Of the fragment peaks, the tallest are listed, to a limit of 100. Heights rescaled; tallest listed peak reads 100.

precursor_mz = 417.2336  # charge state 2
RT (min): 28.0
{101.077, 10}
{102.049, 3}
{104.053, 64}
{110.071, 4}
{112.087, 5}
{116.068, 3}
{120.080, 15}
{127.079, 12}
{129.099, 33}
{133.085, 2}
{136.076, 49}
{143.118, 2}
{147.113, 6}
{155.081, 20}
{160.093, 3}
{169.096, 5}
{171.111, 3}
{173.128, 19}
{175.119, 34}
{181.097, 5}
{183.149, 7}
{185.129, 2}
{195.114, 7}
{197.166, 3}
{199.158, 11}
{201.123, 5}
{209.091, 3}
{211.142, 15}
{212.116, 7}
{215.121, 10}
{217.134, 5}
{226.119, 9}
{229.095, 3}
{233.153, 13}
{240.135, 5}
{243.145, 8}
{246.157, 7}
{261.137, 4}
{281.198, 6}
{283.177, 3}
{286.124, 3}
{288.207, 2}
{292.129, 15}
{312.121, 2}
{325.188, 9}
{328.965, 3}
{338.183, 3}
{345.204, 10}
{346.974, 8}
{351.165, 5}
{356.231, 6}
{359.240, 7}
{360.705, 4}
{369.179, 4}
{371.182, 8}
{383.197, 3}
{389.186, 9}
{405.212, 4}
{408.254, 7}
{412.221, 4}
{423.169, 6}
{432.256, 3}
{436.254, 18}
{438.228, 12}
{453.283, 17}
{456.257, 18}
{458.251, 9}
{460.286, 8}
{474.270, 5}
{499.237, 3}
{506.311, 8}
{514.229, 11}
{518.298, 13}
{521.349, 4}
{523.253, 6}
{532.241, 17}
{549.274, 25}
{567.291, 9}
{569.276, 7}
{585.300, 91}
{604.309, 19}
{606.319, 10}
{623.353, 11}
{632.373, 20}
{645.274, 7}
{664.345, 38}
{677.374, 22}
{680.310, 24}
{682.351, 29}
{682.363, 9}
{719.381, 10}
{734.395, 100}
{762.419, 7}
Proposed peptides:
#1 VGGNFLAR	high
Formula: C37H60N12O10; Calculated mass: 832.4555 Da; Share of listed intensity explained: 17%; Cleavages seen: 6 of 7; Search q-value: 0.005; Measured neutral mass: 832.453 Da; Order not fixed by the main ion series: G3-N4
Fragment annotation:
ion	m/z
immonium R-NH3	112.087
immonium F	120.080
y1	175.119
y2	246.157
y3	359.240
y4	506.311
y6	677.374
y7	734.395

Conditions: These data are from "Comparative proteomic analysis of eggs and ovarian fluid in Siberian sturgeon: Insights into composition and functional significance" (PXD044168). The sample was obtained from Acipenser baerii. Comparative proteomic study of eggs and ovarian fluid collected from the same five hormonally stimulated Siberian sturgeon females in the spawning season. The aim was to characterise the protein composition of both materials and identify differentially abundant proteins and their functions. enzyme=trypsin. The instrument in this experiment was Orbitrap Exploris 480.